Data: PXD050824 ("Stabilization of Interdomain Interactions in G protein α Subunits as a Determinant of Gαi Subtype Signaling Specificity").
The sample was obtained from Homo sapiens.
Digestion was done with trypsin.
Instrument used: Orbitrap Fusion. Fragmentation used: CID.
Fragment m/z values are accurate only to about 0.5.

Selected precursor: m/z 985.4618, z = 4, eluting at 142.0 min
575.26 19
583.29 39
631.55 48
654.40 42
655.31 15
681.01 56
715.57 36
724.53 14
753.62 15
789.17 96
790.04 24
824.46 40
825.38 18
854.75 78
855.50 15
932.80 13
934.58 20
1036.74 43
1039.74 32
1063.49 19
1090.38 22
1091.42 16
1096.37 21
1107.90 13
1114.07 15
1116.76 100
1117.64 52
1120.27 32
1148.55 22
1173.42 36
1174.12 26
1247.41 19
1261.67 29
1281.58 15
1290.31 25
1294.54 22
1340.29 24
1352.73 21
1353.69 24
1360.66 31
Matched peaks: y21^2+ (1116.76) | b11^2+ (681.01) | y20^2+ (1036.74) | y6 (654.40) | y8 (824.46) | y5 (583.29) | y22^2+ (1173.42) | b11 (1360.66) | b10 (1261.67) | y24^2+ (1290.31) | b22^2+ (1294.54) | b9 (1148.55) | y13 (1352.73) | b15^2+ (934.58) | a8 (1063.49) | y8 isotope (825.38) | y24-NH3^2+ or y24-H2O^2+ (1281.58) | y6 isotope (655.31) | b12^2+ (724.53)
Peptide: [TMT6plex]-IGESEDC[Carbamidomethyl]AGIVSFLC[Carbamidomethyl]SPDASYVN[Deamidated]GENIAVAGYSTR
Confidence: 0.70
Not ruled out: [TMT6plex]-IGESEDC[Carbamidomethyl]AGIVSFLC[Carbamidomethyl]SPDASYVNGEN[Deamidated]IAVAGYSTR [0.15]
Positional isomers that this scan does not fully resolve.
Measured neutral mass: 3937.818 Da